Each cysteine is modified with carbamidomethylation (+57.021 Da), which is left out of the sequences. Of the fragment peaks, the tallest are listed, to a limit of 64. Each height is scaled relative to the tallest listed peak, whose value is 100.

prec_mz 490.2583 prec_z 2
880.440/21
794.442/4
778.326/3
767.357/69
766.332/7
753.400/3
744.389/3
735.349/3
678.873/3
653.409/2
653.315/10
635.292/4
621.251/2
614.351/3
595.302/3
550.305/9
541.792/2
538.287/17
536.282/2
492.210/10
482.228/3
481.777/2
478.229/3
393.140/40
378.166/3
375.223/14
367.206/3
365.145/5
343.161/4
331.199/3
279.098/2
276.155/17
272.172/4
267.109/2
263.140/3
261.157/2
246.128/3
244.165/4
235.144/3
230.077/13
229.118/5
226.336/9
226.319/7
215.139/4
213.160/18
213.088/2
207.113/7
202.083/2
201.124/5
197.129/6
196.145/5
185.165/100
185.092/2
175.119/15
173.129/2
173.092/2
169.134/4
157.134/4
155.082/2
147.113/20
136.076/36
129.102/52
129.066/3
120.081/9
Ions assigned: 147.11 y1 +K; 276.16 y2 +E; 375.22 y3 +V; 538.29 y4 +Y; 653.32 y5 +D; 767.36 y6 +N; 880.44 y7 +I; 213.16 b2 +VI; 129.10 y1-H2O; 185.17 a2; 201.12 int. VE-CO; 202.08 int. ND-CO; 229.12 int. VE; 230.08 int. ND; 235.14 int. YV-CO; 263.14 int. YV; 279.10 int. DY; 343.16 int. IND; 378.17 int. DYV; 393.14 int. NDY; 492.21 int. NDYV; 136.08 imm(Y)
Peptide: VINDYVEK (near certain)
Mods: none | Intensity explained: 73% | Backbone bonds with an ion: 7 of 7 | Precursor neutral mass: 978.502 Da | Residues the ladder does not order: none

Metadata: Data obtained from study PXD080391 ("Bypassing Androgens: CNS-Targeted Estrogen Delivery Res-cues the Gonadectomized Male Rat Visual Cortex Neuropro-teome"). The sample derives from Rattus norvegicus. The study asks how androgen deprivation by orchiectomy changes the visual cortex proteome of male Brown Norway rats. It also tests whether brain-targeted estradiol delivery from DHED prodrug eye drops reverses these changes. The discovery comparison is intact (naive) versus orchiectomized rats, n=5 each; a second set compares orchiectomized rats given DHED or vehicle eye drops for 21 days. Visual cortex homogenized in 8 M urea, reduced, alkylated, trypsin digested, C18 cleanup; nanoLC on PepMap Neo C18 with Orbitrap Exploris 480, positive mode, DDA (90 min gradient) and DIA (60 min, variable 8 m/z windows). Experimental condition: strain: Brown Norway; material: visual cortex. Proteolysis: trypsin. The peptides were measured on Orbitrap Exploris 480.